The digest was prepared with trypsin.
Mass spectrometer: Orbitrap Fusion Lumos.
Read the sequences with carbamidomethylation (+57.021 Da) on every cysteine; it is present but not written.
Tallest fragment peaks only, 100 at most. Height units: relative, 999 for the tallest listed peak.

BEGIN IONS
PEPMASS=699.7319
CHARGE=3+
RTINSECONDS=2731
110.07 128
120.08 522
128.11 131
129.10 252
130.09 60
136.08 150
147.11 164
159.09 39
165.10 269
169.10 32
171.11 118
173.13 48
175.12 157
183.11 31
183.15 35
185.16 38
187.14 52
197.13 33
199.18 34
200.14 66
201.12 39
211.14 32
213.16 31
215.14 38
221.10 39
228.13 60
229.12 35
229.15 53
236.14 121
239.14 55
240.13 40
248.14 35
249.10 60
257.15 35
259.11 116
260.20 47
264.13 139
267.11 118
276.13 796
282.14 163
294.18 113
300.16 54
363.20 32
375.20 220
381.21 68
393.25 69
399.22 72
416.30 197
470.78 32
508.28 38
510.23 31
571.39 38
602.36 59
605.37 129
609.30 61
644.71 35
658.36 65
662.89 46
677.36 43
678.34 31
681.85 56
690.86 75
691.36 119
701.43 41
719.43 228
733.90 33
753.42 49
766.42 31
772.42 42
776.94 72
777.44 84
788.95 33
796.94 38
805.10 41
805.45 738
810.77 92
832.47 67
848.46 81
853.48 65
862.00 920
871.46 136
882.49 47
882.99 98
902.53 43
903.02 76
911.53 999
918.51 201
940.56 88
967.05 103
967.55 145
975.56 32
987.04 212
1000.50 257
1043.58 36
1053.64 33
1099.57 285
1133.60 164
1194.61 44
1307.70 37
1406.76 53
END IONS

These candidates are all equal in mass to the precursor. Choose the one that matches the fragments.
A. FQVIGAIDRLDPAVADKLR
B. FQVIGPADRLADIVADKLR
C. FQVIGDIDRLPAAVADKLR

Choose C, FQVIGDIDRLPAAVADKLR. b and y ions with a match: 11 for A, 11 for B and 17 for C.

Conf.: confident
Ion assignments: 175.12 is y1; 416.30 is y3; 602.36 is y5; 701.43 is y6; 940.56 is y9; 470.78 is y9²⁺; 1053.64 is y10; 605.37 is y11²⁺; 662.89 is y12²⁺; 719.43 is y13²⁺; 776.94 is y14²⁺; 805.45 is y15²⁺; 862.00 is y16²⁺; 911.53 is y17²⁺; 975.56 is y18²⁺; 276.13 is b2; 375.20 is b3; 200.14 is y3-NH3²⁺; 796.94 is y15-NH3²⁺; 853.48 is y16-NH3²⁺; 902.53 is y17-H2O²⁺; 903.02 is y17-NH3²⁺; 967.05 is y18-NH3²⁺; 259.11 is b2-NH3; 1307.70 is b12-H2O; 248.14 is a2; 169.10 is int PA; 171.11 is int IG; 183.15 is int LP-CO; 185.16 is int VI-CO; 201.12 is int DI-CO; 211.14 is int LP; 213.16 is int VI; 228.13 is int QV; 229.12 is int DI; 240.13 is int PAA; 399.22 is int IGDI; 120.08 is immonium F; 777.44 is y14²⁺+i; 967.55 is y18-NH3²⁺+i